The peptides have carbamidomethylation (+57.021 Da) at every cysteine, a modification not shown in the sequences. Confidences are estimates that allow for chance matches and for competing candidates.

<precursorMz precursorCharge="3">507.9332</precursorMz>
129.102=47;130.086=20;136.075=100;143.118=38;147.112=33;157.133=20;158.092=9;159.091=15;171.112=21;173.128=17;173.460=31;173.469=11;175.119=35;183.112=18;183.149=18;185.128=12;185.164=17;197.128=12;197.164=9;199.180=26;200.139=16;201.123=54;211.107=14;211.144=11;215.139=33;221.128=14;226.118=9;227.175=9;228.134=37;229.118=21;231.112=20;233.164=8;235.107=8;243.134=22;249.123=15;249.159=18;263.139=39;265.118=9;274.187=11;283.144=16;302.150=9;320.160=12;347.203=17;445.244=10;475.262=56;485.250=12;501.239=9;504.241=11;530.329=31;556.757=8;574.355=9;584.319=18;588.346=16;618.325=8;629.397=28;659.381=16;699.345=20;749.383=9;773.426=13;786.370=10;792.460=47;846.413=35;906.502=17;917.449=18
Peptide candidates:
* FTAVQAMNAIQATR, 99%
Calculated mass: 1520.7769 Da
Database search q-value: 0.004
Measured neutral mass: 1520.778 Da
Order not shown by the fragments: F1-T2, V4-A6, A12-T13
Identified fragments: 158.092 (y1-NH3), 175.119 (y1), 221.128 (a2), 231.112 (b2-H2O), 249.123 (b2), 302.150 (b3-H2O), 320.160 (b3), 347.203 (y3), 475.262 (y4), 588.346 (y5), 618.325 (b6), 659.381 (y6), 773.426 (y7)

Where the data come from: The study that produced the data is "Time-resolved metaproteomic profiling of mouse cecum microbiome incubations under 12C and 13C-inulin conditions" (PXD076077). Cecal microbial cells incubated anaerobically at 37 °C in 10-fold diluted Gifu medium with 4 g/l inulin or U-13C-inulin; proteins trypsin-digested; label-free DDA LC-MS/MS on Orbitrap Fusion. For digestion, trypsin was used. The peptide ions were fragmented by HCD; the mass spectrometer was Orbitrap Fusion.